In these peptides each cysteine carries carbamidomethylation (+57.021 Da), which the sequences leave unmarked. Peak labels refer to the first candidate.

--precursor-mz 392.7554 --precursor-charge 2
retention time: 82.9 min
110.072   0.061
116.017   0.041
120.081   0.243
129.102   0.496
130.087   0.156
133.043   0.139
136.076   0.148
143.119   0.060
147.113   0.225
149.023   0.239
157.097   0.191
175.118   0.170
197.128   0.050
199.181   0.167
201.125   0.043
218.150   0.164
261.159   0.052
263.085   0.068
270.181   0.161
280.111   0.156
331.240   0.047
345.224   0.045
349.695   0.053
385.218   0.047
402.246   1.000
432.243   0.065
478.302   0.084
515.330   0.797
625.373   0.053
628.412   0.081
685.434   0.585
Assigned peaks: 175.12 y1 +R, 345.22 y3 +LG, 402.25 y4 +G, 515.33 y5 +L, 628.41 y6 +I, 685.43 y7 +G, 157.10 b2 +VG, 270.18 b3 +I, 385.22 y4-NH3, 129.10 a2
Top hit: VGILGLGR (confidence 35%); alternatively VGIIGLGR (confidence 30%); alternatively VGLLGLGR (confidence 30%)
Measured neutral mass: 783.496 Da

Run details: Enzyme: trypsin. Source instrument: Q Exactive.